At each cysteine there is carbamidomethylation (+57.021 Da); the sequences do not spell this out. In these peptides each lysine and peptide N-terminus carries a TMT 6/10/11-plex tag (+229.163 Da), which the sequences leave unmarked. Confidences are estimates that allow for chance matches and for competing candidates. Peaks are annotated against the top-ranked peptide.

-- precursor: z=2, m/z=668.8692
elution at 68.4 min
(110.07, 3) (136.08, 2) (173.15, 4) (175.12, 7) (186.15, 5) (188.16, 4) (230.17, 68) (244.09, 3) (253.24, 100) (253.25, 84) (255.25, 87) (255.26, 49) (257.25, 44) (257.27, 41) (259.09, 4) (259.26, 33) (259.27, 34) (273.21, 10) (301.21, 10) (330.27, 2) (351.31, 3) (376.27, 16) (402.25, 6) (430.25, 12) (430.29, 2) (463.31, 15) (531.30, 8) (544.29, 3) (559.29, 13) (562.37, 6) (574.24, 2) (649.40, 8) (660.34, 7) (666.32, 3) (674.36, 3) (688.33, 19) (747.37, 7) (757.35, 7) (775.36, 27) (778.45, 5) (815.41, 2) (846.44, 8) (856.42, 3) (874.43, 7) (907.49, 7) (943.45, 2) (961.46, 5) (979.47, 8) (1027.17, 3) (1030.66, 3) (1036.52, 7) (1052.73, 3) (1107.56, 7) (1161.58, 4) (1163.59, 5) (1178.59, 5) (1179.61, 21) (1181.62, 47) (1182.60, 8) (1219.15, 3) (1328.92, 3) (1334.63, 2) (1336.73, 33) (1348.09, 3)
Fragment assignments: 230.17 [whole tag]; 273.21 [a1]; 301.21 [b1]; 376.27 [y1]; 402.25 [a2]; 430.25 [b2]; 463.31 [y2]; 531.30 [a3]; 559.29 [b3]; 562.37 [y3]; 649.40 [y4]; 660.34 [a4]; 688.33 [b4]; 747.37 [a5]; 757.35 [b5-H2O]; 775.36 [b5]; 778.45 [y5]; 846.44 [a6]; 856.42 [b6-H2O]; 874.43 [b6]; 907.49 [y6]; 943.45 [b7-H2O]; 961.46 [b7]; 1036.52 [y7]; 1336.73 [parent]
Peptide matches: {"AEEESVSK": 0.99}
PTMs: only the fixed ones; Formula: C51[13C]8H99N11[15N]2O21; Source protein: Myosin heavy chain (MGAL_10B062845, A0A8B6EPW8); Protein positions: 624-631; Protein's organism: Mytilus galloprovincialis; Observed mass: 1335.724 Da; Cleavage: one end was not made by the enzyme

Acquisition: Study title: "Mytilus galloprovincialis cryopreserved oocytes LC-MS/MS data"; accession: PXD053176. Species: Mytilus galloprovincialis. Experimental condition: material: oocytes; multiplexed conditions: seawater control, DMSO 1.5 M, ethylene glycol 1.5 M, each cryoprotectant with flash freezing or monitored slow freezing; fraction: 1. Proteins were digested with trypsin. Source instrument: LTQ Orbitrap Elite.